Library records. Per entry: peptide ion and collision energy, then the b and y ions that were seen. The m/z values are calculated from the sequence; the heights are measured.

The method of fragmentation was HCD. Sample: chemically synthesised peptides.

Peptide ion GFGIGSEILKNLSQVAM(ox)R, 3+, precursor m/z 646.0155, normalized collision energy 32
175.1190 : 5 y1
205.0972 : 26 b2
262.1186 : 39 b3
322.1544 : 3 y2
375.2027 : 4 b4
393.1915 : 12 y3
432.2242 : 2 b5
492.2599 : 10 y4
531.7899 : 10 y9++
588.3319 : 9 y10++
620.3185 : 14 y5
644.8739 : 10 y11++
648.2988 : 1 b7
707.3505 : 27 y6
709.3952 : 8 y12++
752.9113 : 14 y13++
761.3828 : 1 b8
772.4276 : 7 b15++
781.4219 : 100 y14++
820.4346 : 10 y7
837.9640 : 13 y15++
866.4747 : 75 y16++
874.4669 : 2 b9
934.4775 : 25 y8
1062.5724 : 13 y9
1116.6047 : 3 b11
1175.6565 : 8 y10
1229.6888 : 1 b12
1288.7406 : 1 y11

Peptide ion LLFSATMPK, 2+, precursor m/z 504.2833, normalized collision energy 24
147.1128 : 4 y1
227.1754 : 34 b2
244.1656 : 6 y2
374.2438 : 2 b3
375.2061 : 3 y3
391.1993 : 9 y7++
447.7413 : 2 y8++
476.2537 : 4 y4
547.2908 : 5 y5
634.3229 : 20 y6
764.4011 : 7 b7
781.3913 : 100 y7
894.4753 : 9 y8

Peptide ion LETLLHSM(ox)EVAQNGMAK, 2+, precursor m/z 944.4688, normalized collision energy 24
147.1128 : 20 y1
218.1499 : 40 y2
457.2657 : 40 b4
520.2548 : 20 y5
659.7975 : 60 y12++
707.4086 : 40 b6
716.3396 : 40 y13++
719.3505 : 40 y7
770.3772 : 40 b14++
823.4055 : 60 y15++
1169.5870 : 40 b10
1181.5289 : 100 y11
1240.6241 : 20 b11
1318.5879 : 80 y12
1368.6827 : 20 b12
1431.6719 : 20 y13
1482.7257 : 20 b13

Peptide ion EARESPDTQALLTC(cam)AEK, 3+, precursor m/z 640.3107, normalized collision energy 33
147.1128 : 15 y1
201.0870 : 4 b2
276.1554 : 11 y2
287.1350 : 1 b5++
304.6391 : 1 y5++
347.1925 : 18 y3
357.1881 : 3 b3
361.1811 : 2 y6++
393.1748 : 6 b7++
417.7231 : 2 y7++
443.6987 : 33 b8++
486.2307 : 6 b4
507.2232 : 31 y4
507.7280 : 27 b9++
543.2465 : 36 b10++
573.2627 : 34 b5
599.7886 : 5 b11++
608.2708 : 89 y5
670.3155 : 3 b6
721.3549 : 100 y6
785.3424 : 69 b7
834.4390 : 67 y7
886.3901 : 26 b8
905.4761 : 61 y8
1014.4487 : 14 b9
1033.5347 : 5 y9
1085.4858 : 32 b10
1134.5823 : 2 y10
1198.5698 : 6 b11

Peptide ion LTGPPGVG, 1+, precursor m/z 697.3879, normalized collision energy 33
272.1605 : 2 b3
329.1819 : 28 y4
369.2133 : 9 b4
426.2347 : 100 y5
466.2660 : 2 b5
483.2562 : 32 y6
523.2875 : 5 b6
584.3038 : 4 y7
622.3559 : 15 b7

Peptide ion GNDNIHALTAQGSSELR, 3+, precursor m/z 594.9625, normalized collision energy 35
172.0717 : 9 b2
175.1190 : 35 y1
287.0986 : 2 b3
288.2030 : 26 y2
417.2456 : 8 y3
504.2776 : 19 y4
591.3097 : 21 y5
648.3311 : 100 y6
651.2845 : 6 b6
722.3217 : 15 b7
776.3897 : 29 y7
806.4079 : 3 y15++
835.4057 : 12 b8
847.4268 : 13 y8
936.4534 : 5 b9
948.4745 : 8 y9
1007.4905 : 4 b10
1132.5957 : 5 y11

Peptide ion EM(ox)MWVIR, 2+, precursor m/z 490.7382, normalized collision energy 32
175.1190 : 34 y1
277.0853 : 13 b2
288.2030 : 35 y2
387.2714 : 63 y3
408.1258 : 2 b3
426.2169 : 2 y6++
573.3508 : 77 y4
704.3912 : 100 y5

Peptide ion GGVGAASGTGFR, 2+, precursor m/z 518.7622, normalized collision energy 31
115.0502 : 1 b2
175.1190 : 4 y1
214.1186 : 15 b3
271.1401 : 10 b4
342.1772 : 11 b5
379.2088 : 4 y3
413.2143 : 5 b6
461.7407 : 1 y10++
480.2565 : 6 y4
537.2780 : 33 y5
624.3100 : 73 y6
695.3471 : 89 y7
766.3842 : 29 y8
823.4057 : 100 y9

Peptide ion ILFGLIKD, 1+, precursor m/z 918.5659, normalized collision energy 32
227.1754 : 21 b2
262.1397 : 33 y2
374.2438 : 4 b3
375.2238 : 18 y3
431.2653 : 100 b4
488.3079 : 5 y4
544.3494 : 64 b5
545.3293 : 15 y5
657.4334 : 11 b6
692.3978 : 22 y6
785.5284 : 2 b7
805.4818 : 6 y7

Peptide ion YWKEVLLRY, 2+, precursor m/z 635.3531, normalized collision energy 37
182.0812 : 14 y1
338.1823 : 6 y2
350.1499 : 10 b2
451.2664 : 6 y3
460.7818 : 11 y7++
553.8215 : 5 y8++
564.3504 : 22 y4
607.2875 : 5 b4
663.4188 : 47 y5
792.4614 : 89 y6
920.5564 : 100 y7
1106.6357 : 9 y8

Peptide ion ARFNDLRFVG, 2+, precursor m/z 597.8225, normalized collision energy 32
175.1077 : 4 y2
228.1455 : 5 b2
322.1761 : 1 y3
437.2381 : 20 b7++
478.2773 : 3 y4
489.2568 : 3 b4
510.7723 : 8 b8++
560.3065 : 9 b9++
591.3613 : 98 y5
604.2838 : 100 b5
706.3882 : 4 y6
717.3679 : 4 b6
820.4312 : 9 y7
967.4996 : 24 y8

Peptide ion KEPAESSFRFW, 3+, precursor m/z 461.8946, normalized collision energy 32
205.0972 : 18 y1
258.1448 : 25 b2
278.1423 : 2 b5++
321.6583 : 1 b6++
328.1712 : 3 y4++
352.1656 : 17 y2
355.1976 : 21 b3
371.6872 : 2 y5++
426.2347 : 80 b4
438.7085 : 2 b8++
508.2667 : 50 y3
516.7591 : 1 b9++
555.2773 : 34 b5
642.3093 : 7 b6
655.3351 : 100 y4
729.3414 : 2 b7
742.3671 : 75 y5
829.3992 : 62 y6
876.4098 : 2 b8
958.4418 : 4 y7

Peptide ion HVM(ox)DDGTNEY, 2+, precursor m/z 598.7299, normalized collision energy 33
182.0812 : 97 y1
237.1346 : 39 b2
307.6156 : 6 b5++
311.1237 : 7 y2
336.1263 : 8 b6++
384.1700 : 13 b3
386.6501 : 8 b7++
499.1969 : 30 b4
508.1929 : 25 b9++
614.2239 : 41 b5
671.2454 : 66 b6
772.2930 : 51 b7
886.3359 : 100 b8
1015.3785 : 44 b9